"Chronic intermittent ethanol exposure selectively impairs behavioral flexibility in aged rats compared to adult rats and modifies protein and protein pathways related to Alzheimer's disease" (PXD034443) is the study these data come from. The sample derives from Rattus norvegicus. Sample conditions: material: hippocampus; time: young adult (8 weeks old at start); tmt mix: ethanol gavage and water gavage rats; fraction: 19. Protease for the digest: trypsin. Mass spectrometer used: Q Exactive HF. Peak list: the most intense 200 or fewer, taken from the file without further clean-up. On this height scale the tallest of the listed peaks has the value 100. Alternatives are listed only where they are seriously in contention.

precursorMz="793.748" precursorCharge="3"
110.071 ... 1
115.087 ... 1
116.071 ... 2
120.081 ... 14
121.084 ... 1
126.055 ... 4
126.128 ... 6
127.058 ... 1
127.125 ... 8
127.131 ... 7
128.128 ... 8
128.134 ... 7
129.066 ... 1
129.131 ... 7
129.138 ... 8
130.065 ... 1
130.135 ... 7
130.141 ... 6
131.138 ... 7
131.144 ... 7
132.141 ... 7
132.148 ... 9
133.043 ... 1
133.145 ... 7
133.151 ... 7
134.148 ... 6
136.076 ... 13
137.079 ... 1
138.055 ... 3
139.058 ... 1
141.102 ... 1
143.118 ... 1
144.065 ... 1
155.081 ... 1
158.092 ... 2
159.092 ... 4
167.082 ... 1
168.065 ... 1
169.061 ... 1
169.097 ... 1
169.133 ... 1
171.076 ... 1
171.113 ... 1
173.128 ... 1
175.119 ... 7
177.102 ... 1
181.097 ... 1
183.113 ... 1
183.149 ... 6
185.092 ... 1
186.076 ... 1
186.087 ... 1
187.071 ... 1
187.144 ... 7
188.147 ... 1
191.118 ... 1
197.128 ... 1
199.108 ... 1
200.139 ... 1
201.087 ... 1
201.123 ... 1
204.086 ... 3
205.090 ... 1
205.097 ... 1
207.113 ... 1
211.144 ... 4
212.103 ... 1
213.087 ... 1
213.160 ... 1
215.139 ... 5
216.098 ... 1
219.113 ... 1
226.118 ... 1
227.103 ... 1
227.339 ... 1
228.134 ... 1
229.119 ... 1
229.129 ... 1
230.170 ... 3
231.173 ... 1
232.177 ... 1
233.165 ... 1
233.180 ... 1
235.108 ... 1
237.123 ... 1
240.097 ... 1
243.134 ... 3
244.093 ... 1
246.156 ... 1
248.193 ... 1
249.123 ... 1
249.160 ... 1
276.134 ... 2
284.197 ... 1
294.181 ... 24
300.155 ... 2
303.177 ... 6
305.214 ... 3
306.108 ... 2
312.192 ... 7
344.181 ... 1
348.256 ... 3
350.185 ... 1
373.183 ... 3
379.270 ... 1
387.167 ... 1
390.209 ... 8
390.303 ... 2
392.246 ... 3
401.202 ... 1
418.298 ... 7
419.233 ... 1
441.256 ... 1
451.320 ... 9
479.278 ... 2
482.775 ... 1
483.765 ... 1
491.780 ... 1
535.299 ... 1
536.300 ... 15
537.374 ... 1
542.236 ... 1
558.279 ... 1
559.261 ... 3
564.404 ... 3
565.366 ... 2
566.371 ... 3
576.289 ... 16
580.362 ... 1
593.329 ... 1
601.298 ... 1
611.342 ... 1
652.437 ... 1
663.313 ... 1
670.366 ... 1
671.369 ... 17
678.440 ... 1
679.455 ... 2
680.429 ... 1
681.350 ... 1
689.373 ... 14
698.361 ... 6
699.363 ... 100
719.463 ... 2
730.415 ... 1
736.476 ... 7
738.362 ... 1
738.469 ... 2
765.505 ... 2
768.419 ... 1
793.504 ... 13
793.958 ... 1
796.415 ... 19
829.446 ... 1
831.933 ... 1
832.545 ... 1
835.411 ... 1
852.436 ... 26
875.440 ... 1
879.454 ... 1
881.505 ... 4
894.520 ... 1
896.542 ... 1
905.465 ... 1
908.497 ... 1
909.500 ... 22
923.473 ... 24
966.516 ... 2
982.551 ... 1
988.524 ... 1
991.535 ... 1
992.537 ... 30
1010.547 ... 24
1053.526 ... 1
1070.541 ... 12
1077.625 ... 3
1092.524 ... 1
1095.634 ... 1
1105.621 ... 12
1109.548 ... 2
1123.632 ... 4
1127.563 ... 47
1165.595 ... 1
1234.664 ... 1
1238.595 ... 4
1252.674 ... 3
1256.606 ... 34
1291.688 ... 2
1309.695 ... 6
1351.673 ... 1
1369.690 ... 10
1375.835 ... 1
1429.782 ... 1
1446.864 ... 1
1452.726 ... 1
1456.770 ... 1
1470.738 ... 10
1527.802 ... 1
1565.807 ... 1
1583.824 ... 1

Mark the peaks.
- 175.119: y1
- 246.156: y2
- 303.177: y3
- 390.209: y4
- 576.289: y5
- 689.373: y6
- 852.436: y7
- 923.473: y8
- 1070.541: y9
- 1127.563: y10
- 1256.606: y11
- 1369.690: y12
- 1470.738: y13
- 1583.824: y14
- 392.246: b1
- 479.278: b2
- 536.300: b3
- 699.363: b4
- 796.415: b5
- 909.500: b6
- 1010.547: b7
- 1123.632: b8
- 1252.674: b9
- 1309.695: b10
- 1456.770: b11
- 1527.802: b12
- 158.092: y1-NH3
- 229.129: y2-NH3
- 373.183: y4-NH3
- 558.279: y5-H2O
- 559.261: y5-NH3
- 671.369: y6-H2O
- 835.411: y7-NH3
- 905.465: y8-H2O
- 1109.548: y10-H2O
- 1238.595: y11-H2O
- 1351.673: y12-H2O
- 1452.726: y13-H2O
- 1565.807: y14-H2O
- 831.933: y15-H2O^2+
- 681.350: b4-H2O
- 992.537: b7-H2O
- 1105.621: b8-H2O
- 1234.664: b9-H2O
- 1291.688: b10-H2O
- 768.419: a5
- 881.505: a6
- 982.551: a7
- 1095.634: a8
- 129.066: int. GA
- 169.061: int. EG-H2O
- 177.102: int. GF-CO
- 183.149: int. PL-CO
- 187.071: int. EG
- 187.144: int. LT-CO
- 191.118: int. FA-CO
- 197.128: int. LT-H2O
- 205.097: int. GF
- 207.113: int. AY-CO
- 211.144: int. PL
- 215.139: int. LT
- 216.098: int. SGA
- 219.113: int. FA
- 235.108: int. AY
- 243.134: int. IE
- 276.134: int. GFA
- 294.181: int. PLT-H2O
- 300.155: int. IEG
- 312.192: int. PLT
- 344.181: int. TIE
- 401.202: int. TIEG
- 611.342: int. PLTIEG
- 120.081: F immonium
- 136.076: Y immonium
- 159.092: W immonium
- 305.214: whole tag
- 126.128: reporter
- 127.125: reporter
- 127.131: reporter
- 128.128: reporter
- 128.134: reporter
- 129.131: reporter
- 129.138: reporter
- 130.135: reporter
- 130.141: reporter
- 131.138: reporter
- 131.144: reporter
- 132.141: reporter
- 132.148: reporter
- 133.145: reporter
- 133.151: reporter
- 134.148: reporter
- 121.084: F immonium M+1
- 137.079: Y immonium M+1
- 188.147: int. LT-CO M+1

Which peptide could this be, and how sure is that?
(tmtpro)-SSGYPLTIEGFAYLWSGAR (confidence 99%)

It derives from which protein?
Heterogeneous nuclear ribonucleoprotein U-like 1 (Hnrnpul1, D4A962), residues 231 to 249.

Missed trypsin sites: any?
Zero.

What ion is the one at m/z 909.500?
Assignment for m/z 909.500: b6, i.e. the first 6 residues (SSGYPL), charge 1+.